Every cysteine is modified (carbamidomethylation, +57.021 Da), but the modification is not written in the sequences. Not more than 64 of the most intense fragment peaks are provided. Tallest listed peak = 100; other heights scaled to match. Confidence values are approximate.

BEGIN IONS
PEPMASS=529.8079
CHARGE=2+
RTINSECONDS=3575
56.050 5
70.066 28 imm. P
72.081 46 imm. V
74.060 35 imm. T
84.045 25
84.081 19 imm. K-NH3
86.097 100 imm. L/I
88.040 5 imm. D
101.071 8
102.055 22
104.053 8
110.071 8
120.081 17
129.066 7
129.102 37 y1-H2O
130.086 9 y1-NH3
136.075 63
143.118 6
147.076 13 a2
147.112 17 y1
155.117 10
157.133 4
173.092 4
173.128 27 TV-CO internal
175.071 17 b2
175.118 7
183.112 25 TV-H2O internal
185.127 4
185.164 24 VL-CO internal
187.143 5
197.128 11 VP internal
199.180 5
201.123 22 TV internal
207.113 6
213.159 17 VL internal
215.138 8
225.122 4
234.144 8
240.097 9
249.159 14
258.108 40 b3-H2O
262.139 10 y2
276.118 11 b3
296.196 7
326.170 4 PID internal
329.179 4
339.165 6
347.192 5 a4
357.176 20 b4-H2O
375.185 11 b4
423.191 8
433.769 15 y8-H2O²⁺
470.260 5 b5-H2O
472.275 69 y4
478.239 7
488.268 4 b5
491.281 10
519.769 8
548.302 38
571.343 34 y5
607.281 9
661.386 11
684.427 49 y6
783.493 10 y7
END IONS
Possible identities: {"SSTVLVPIDK": "very high, 99%"}
Monoisotopic mass: 1057.6019 Da | Precursor mass error: -0.6 ppm | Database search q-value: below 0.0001 | Neutral mass: 1057.601 Da

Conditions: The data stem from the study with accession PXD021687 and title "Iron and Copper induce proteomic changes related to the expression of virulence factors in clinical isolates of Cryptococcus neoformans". The specimen is from Cryptococcus neoformans VNI. Sample details: strain: clinical isolate 2807 (VNI); material: cytoplasmic protein extract of yeast cells; medium: minimal medium. Enzymatic digestion was performed using trypsin. Data were collected on Q Exactive HF.